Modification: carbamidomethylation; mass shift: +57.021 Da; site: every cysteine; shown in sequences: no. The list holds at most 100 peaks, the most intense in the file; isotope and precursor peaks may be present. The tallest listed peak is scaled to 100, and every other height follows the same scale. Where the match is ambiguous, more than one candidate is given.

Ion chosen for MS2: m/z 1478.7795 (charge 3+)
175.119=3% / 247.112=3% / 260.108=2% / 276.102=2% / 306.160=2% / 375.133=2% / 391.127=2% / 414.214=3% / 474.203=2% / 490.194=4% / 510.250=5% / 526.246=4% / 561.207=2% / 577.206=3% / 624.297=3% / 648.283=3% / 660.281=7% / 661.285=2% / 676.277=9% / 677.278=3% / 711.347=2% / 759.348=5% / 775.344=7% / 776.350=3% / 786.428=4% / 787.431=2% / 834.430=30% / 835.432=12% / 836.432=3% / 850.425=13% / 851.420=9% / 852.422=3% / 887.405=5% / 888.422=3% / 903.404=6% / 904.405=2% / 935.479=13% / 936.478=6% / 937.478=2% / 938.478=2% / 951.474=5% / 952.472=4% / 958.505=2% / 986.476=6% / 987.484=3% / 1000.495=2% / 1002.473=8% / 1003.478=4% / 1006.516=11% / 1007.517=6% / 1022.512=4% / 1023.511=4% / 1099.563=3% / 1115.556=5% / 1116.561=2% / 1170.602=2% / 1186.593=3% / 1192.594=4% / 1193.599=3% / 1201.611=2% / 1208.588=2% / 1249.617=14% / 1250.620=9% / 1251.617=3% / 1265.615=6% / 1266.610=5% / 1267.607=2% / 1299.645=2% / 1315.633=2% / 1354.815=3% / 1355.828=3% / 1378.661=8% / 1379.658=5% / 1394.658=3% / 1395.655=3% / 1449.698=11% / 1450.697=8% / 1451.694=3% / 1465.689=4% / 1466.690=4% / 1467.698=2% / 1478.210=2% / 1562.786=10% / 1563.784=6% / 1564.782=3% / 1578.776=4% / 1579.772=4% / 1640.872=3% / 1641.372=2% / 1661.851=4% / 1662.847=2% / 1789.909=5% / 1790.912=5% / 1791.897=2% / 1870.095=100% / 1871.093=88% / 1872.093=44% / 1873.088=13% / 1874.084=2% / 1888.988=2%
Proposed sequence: [Acetyl]-HLAKTDAETLPALKINKVDMQWVQVLAEGWATPLNGFMR
Assignment confidence: probable, 90%
Molecular formula: C201H317N53O56S2
Calculated monoisotopic mass: 4433.3028 Da
Error: +3.1 ppm
Cleavages seen: 15 of 38
Source protein: Bifunctional 3'-phosphoadenosine 5'-phosphosulfate synthase 1 (PAPSS1, O43252)
Residues: 245-283
Organism: Homo sapiens
Neutral mass: 4433.317 Da
Explained peaks: 175.119 = y1, 306.160 = y2, 375.133 = int(DMQ), 414.214 = int(QWV), 474.203 = int(VDMQ), 510.250 = y4, 624.297 = y5, 834.430 = y7, 835.432 = y7 iso1, 836.432 = y7 iso2, 935.479 = y8, 936.478 = y8 iso1, 937.478 = y8 iso2, 938.478 = y8 iso3, 1006.516 = y9, 1007.517 = y9 iso1, 1192.594 = y10, 1193.599 = y10 iso1, 1249.617 = y11, 1250.620 = y11 iso1, 1251.617 = y11 iso2, 1265.615 = y22-H2O^2, 1378.661 = y12, 1379.658 = y12 iso1, 1449.698 = y13, 1450.697 = y13 iso1, 1451.694 = y13 iso2, 1562.786 = y14, 1563.784 = y14 iso1, 1564.782 = y14 iso2, 1661.851 = y15, 1662.847 = y15 iso1, 1789.909 = y16, 1790.912 = y16 iso1, 1888.988 = y17

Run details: Sample: Homo sapiens. Ions fragmented via HCD.